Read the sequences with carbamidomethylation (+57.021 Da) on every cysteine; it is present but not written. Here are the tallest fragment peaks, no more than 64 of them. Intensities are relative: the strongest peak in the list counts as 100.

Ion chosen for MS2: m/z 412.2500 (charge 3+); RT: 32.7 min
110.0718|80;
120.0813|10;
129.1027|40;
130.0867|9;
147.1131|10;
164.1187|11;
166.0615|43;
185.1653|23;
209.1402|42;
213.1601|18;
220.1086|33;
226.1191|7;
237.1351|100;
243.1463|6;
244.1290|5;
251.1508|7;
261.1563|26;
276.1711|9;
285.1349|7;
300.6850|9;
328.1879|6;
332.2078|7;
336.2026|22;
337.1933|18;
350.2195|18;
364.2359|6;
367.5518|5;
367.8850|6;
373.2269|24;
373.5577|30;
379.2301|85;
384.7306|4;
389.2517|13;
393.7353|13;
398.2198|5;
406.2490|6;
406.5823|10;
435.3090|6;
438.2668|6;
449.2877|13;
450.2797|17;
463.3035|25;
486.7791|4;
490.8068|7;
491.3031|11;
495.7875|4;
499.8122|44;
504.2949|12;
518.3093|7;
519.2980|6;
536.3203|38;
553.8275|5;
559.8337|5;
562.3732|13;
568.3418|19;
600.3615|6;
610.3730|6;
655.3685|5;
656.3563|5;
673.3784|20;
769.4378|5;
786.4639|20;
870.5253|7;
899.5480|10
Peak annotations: y1 +K at 147.1131 | y2 +N at 261.1563 | y3 +K at 389.2517 | y4 +F at 536.3203 | y5 +H at 673.3784 | y5(2+) at 337.1933 | y6 +L at 786.4639 | y6(2+) at 393.7353 | y7 +I at 899.5480 | y7(2+) at 450.2797 | y8(2+) +V at 499.8122 | y9(2+) +H at 568.3418 | y9(3+) at 379.2301 | b2 +VH at 237.1351 | b3 +V at 336.2026 | b4 +I at 449.2877 | b5 +L at 562.3732 | b6(2+) +H at 350.2195 | y1-H2O at 129.1027 | y1-NH3 at 130.0867 | y2-H2O at 243.1463 | y2-NH3 at 244.1290 | y4-H2O at 518.3093 | y4-NH3 at 519.2980 | y5-NH3 at 656.3563 | y6-NH3 at 769.4378 | y8-NH3(2+) at 491.3031 | y9-NH3(2+) at 559.8337 | a2 at 209.1402 | precursor-H2O(3+) at 406.2490 | internal VI-CO at 185.1653 | internal VI at 213.1601 | internal LH at 251.1508 | internal FK at 276.1711 | internal HF at 285.1349 | internal ILH at 364.2359 | internal LHF at 398.2198 | internal HVIL at 463.3035 | Imm-H at 110.0718 | Imm-F at 120.0813
Top hit: VHVILHFKNK
Certainty: 0.90
Could also be: n/a
Error: -5.2 ppm
Matched intensity: 76%
Cleavages seen: 9 of 9
Organism: Homo sapiens
Observed mass: 1233.728 Da

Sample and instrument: Material from Homo sapiens was analysed. Cleavage enzyme: trypsin. Fragmentation was carried out by HCD.